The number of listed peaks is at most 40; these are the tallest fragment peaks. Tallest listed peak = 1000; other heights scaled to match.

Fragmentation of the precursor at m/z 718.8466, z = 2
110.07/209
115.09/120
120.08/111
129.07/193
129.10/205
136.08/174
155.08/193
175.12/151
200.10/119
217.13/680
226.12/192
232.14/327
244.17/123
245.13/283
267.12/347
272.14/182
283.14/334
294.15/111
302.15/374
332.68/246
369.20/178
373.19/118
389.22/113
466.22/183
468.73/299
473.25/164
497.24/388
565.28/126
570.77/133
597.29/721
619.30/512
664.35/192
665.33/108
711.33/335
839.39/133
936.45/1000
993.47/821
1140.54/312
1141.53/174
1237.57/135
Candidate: AGAPFGPGANPMHGR
Estimated confidence: confident
Precursor error: +0.5 ppm
Explained intensity: 73%
Order not fixed by the main ion series: A1-G2, G8-A9, P11-M12
Fragment annotation: 110.07 [immonium H], 120.08 [immonium F], 129.07 [b2], 155.08 [internal GP], 175.12 [y1], 200.10 [b3], 217.13 [internal PF-CO], 226.12 [internal GAP], 232.14 [y2], 245.13 [internal PF], 302.15 [internal PFG], 369.20 [y3], 373.19 [internal GAPF], 468.73 [y9(2+)], 497.24 [y10(2+)], 570.77 [y11(2+)], 597.29 [y5], 619.30 [y12(2+)], 711.33 [y6], 839.39 [y8], 936.45 [y9], 993.47 [y10], 1140.54 [y11], 1237.57 [y12]

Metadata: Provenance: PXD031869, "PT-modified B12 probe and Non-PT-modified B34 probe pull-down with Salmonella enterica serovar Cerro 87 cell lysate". Sample organism: Salmonella enterica subsp. enterica serovar Cerro. Experimental condition: strain: Cerro 87; material: cell lysate pull-down; medium: LB; treatment: PT-modified DNA probe B12 pull-down. Protease: trypsin. MS instrument: Q Exactive.